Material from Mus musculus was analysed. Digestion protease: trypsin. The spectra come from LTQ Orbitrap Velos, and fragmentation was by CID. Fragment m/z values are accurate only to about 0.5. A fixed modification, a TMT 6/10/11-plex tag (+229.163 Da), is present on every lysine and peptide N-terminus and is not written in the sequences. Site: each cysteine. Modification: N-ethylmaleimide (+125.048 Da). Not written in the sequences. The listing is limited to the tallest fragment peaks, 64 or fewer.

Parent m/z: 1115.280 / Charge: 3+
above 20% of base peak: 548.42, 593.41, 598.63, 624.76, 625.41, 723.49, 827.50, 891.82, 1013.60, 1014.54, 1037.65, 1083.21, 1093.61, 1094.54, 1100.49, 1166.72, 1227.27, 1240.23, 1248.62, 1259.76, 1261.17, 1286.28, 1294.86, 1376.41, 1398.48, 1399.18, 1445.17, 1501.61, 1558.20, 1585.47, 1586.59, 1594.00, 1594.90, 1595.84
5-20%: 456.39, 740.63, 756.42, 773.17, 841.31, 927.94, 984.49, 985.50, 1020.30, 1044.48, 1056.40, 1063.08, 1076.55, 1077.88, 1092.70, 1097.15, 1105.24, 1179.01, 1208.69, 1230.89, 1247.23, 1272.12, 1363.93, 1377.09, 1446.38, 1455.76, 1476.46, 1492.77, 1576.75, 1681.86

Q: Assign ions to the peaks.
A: 456.39 (b_2), 548.42 (y_4), 593.41 (b_3), 756.42 (b_4), 773.17 (b_12-H2O++), 827.50 (b_5), 841.31 (y_12++), 891.82 (y_13++), 984.49 (y_15++), 1013.60 (b_7), 1014.54 (b_7 M+1), 1094.54 (b_8-H2O), 1227.27 (b_18++), 1230.89 (y_19++), 1248.62 (y_8), 1294.86 (y_21++), 1363.93 (y_9), 1376.41 (y_22++), 1399.18 (b_21++), 1445.17 (y_23++), 1455.76 (b_22++), 1501.61 (y_24++), 1585.47 (b_24++)

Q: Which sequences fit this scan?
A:
1. LLHYAGEVTYSVTGFLDKNNDLLFR (0.99)

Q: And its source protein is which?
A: Unconventional myosin-Ic (Myo1c, Q9WTI7), residues 544 to 568.

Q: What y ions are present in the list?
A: y4, y8, y9, y12, y13, y15, y19, y21, y22, y23 and y24.